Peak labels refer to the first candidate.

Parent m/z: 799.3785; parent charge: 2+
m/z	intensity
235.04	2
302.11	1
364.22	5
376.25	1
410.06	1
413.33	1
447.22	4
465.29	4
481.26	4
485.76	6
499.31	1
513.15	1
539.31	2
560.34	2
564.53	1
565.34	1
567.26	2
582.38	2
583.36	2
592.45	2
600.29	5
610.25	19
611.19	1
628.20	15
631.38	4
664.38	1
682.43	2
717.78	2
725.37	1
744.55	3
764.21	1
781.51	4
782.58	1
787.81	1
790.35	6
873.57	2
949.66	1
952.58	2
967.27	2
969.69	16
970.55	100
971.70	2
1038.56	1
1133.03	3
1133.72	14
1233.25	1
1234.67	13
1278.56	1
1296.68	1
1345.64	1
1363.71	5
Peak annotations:
- y4, 560.34
- y5, 631.38
- y6, 744.55
- y7, 873.57
- y8, 970.55
- y8^2+, 485.76
- y9, 1133.72
- y10, 1234.67
- y11, 1363.71
- y11^2+, 682.43
- y12^2+, 717.78
- b3, 364.22
- b4, 465.29
- b5, 628.20
- b6, 725.37
- b9, 1038.56
- b4-H2O, 447.22
- b5-H2O, 610.25
- a5, 600.29
- parent-H2O^2+, 790.35
- b5-H2O isotope, 611.19
- y8 isotope, 971.70
Top hit: YAETYPELAEEFK[+8.0142]
Confidence: near certain
Modifications: a heavy SILAC label on K13
Chemical formula: C68[13C]6H104N12[15N]2O25
Precursor error: -0.9 ppm
Share of listed intensity explained: 79%
Protein: Transketolase (tkt, P66962)
Protein positions: 317-329
Taxon: Staphylococcus aureus
Neutral mass: 1596.742 Da
Residues whose order the peaks leave open: E10-K13

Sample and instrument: The sample was sourced from Staphylococcus aureus subsp. aureus str. Newman. Digestion protease: trypsin. Fragmentation was carried out by CID. Expect fragment mass errors of up to 0.5 m/z.